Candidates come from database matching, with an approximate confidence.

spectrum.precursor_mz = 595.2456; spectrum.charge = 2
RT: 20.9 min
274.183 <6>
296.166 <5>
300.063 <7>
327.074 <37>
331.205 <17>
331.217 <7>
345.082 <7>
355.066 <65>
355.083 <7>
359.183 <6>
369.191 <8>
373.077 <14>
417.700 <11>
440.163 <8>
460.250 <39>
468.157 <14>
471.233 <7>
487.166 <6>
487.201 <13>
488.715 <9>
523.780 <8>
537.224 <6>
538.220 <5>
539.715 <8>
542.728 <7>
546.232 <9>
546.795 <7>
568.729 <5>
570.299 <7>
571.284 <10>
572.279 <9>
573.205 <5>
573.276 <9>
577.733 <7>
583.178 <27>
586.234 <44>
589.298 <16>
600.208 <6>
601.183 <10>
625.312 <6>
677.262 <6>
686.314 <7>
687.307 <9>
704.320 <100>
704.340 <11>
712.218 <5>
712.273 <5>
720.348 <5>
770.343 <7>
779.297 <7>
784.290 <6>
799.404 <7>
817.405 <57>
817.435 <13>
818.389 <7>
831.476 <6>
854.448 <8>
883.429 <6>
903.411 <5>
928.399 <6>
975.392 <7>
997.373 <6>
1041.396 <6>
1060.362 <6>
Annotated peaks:
y2 +VR	274.183
y3 +G	331.205
y4 +E	460.250
y5 +E	589.298
y6 +D	704.320
y7 +I	817.405
b2 +EY(+79.97)	373.077
b4 +ID	601.183
y5-H2O	571.284
y5-NH3	572.279
y6-H2O	686.314
y6-NH3	687.307
y7-H2O	799.404
b2-H2O	355.066
b3-H2O	468.157
b4-H2O	583.178
b5-H2O	712.218
b8-H2O	997.373
a2	345.082
prec-H2O++	586.234
int(IDEE)	487.201
Top hit: EY(+79.97)IDEEGVR (99%)
Modified residues: phosphorylation on Y2
Chemical formula: C47H73N12O22P
Theoretical neutral mass: 1188.4700 Da
Bond coverage: 6 of 8
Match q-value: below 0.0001
Source protein: Histone deacetylase complex subunit SAP130 (SAP130, Q9H0E3)
Protein's organism: Homo sapiens
Precursor neutral mass: 1188.477 Da
Order not fixed by the main ion series: E1-Y2, V8-R9

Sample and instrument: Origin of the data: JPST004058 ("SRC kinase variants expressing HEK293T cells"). The biological source of the sample is Homo sapiens. Lysate digested with EasyPep Mini kit; phosphopeptides enriched with High-Select TiO2 kit; LC-MS/MS. Sample conditions: strain: HEK293T; material: cell lysate; extract: TiO2 phosphopeptide enrichment. The peptides result from digestion with trypsin.